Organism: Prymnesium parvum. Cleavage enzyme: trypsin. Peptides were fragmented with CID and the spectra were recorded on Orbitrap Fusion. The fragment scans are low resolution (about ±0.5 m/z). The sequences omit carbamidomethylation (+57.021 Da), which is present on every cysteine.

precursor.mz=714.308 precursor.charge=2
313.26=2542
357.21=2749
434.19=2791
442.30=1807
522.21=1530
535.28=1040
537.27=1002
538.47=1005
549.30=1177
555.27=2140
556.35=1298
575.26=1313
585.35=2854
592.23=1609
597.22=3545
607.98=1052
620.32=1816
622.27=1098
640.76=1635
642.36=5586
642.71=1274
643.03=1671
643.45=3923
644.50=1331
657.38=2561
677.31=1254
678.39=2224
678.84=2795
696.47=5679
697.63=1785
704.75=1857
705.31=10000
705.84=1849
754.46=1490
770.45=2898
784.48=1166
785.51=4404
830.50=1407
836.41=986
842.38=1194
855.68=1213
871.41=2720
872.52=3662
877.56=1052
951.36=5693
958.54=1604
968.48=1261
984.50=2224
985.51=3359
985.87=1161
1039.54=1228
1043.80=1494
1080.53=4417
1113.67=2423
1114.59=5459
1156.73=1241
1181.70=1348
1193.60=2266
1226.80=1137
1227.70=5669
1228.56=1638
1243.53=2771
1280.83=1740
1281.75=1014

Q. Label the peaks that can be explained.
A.
836.41 → y7
951.36 → y8 +D
1080.53 → y9 +E
1193.60 → y10 +L
597.22 → y10²⁺
678.84 → y11²⁺ +Y
592.23 → b5
705.31 → prec-H2O²⁺

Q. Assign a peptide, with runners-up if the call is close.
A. AYLEDTEENESK
Confidence in the match: 99%